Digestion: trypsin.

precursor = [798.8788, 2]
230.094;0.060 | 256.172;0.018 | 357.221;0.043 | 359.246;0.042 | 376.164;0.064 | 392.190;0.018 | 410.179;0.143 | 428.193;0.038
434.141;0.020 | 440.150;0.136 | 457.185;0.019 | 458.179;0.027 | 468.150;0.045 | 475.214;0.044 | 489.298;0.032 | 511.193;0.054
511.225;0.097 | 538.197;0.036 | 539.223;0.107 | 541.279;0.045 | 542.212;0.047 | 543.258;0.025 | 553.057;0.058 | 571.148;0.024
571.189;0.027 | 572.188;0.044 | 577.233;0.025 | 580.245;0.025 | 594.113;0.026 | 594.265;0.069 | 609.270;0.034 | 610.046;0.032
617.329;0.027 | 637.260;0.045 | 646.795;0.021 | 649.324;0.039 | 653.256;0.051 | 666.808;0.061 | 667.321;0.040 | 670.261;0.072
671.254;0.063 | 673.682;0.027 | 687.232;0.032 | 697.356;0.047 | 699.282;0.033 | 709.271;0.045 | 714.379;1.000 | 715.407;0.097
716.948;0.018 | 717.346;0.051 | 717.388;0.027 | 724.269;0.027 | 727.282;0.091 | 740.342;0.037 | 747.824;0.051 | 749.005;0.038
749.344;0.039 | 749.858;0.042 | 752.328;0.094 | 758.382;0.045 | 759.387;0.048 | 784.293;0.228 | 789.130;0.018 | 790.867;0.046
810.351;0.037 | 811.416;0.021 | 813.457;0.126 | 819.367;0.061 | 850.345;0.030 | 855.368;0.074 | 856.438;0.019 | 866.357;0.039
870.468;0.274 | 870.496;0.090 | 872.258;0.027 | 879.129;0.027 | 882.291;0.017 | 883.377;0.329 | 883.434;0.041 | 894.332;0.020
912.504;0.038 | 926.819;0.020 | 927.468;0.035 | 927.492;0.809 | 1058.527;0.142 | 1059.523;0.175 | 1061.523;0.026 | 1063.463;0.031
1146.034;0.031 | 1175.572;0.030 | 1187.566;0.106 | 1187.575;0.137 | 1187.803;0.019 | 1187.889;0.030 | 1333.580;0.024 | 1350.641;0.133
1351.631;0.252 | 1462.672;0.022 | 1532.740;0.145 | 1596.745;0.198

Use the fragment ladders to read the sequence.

The precursor ion (m/z 798.8788, charge 2+) has a neutral mass of 1595.743 Da.

Beginning at water plus a proton (19.018), read the y ions from the C-terminus:
y? 359.246: +340.228 = a gap, left open
y? 617.329: +258.083 = tentatively E + E
y? 714.379: +97.050 = P
y? 813.457: +99.078 = V
y? 870.468: +57.011 = G
y? 927.492: +57.024 = G
y? 1058.527: +131.035 = M
y? 1187.575: +129.048 = E
y? 1350.641: +163.066 = Y
Between the last y ion and the whole peptide (MH+): 246.11 = a gap consistent with M(+15.99) + V

For the b series, read from the N-terminus and start from a proton (1.007):
b? 410.179: +409.172 = a gap, left open
b? 539.223: +129.044 = E
b? 670.261: +131.038 = M
b? 727.282: +57.021 = G
b? 784.293: +57.011 = G
b? 883.377: +99.084 = V

So far the sequence reads <246.11>YEMGGVP<258.083><340.228>, with masses in place of the unread parts.

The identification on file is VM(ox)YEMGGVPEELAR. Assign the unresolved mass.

Gap 246.11 -> VM(ox) (246.104)
Gap 258.083 -> EE (258.085)
Gap 340.228 -> LAR (340.222)
Its calculated mass is 1595.732 Da, and the precursor gives 1595.743.

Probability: 99%
Ions assigned: y3+ 359.246; b3+ 410.179; int M(ox)YE 440.150; a4+ 511.225; b4+ 539.223; int M(ox)YEM 571.189; y5+ 617.329; y12-H2O++ 666.808; y12-NH3++ 667.321; b5+ 670.261; y6-NH3+ 697.356; a6+ 699.282; b6-H2O+ 709.271; y6+ 714.379; y13-CH4SO++ 717.346; b6+ 727.282; y13-H2O++ 740.342; y13++ 749.344; b7+ 784.293; y7+ 813.457; y8+ 870.468; b8+ 883.377; y9+ 927.492; y10+ 1058.527; y10+ isotope 1059.523; y11+ 1187.575; b12-H2O+ 1333.580; y12+ 1350.641; precursor+ 1596.745